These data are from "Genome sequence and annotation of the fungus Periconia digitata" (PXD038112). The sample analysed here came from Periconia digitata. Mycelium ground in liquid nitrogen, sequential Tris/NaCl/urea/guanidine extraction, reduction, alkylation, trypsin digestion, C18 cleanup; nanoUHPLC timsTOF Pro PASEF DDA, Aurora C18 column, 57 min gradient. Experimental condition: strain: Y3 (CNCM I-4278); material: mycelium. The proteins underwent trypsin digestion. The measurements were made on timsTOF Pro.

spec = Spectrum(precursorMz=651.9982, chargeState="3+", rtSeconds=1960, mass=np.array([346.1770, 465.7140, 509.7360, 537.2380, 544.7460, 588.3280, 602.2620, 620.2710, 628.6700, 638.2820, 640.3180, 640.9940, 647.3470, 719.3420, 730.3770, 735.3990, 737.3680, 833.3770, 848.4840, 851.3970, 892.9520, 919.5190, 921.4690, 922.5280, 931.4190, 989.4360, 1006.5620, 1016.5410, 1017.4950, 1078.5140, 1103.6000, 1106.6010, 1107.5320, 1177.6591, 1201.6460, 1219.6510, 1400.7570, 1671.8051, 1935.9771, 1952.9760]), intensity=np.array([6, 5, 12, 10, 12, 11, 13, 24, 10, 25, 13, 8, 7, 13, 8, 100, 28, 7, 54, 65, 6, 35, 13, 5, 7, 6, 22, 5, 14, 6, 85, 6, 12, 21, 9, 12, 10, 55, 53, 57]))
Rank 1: EHNGVTVNPSALFDVQVK - 99%
Elemental formula: C86H136N24O28
Monoisotopic mass: 1952.9956 Da
Explained intensity: 54%
Cleavages seen: 8 of 17
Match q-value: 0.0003
From protein: Alpha-1,4 glucan phosphorylase (PDIGIT_LOCUS213, A0A9W4XCY4)
Organism: Periconia digitata
Order not fixed by the main ion series: E1-V5, V7-N8, D14-K18
Ions assigned: [(588.3280, "y5"), (735.3990, "y6"), (848.4840, "y7"), (919.5190, "y8"), (1006.5620, "y9"), (1103.6000, "y10"), (537.2380, "b5"), (638.2820, "b6"), (851.3970, "b8"), (620.2710, "b6-H2O"), (719.3420, "b7-H2O"), (833.3770, "b8-H2O"), (931.4190, "b9-NH3"), (509.7360, "b10-NH3 2+")]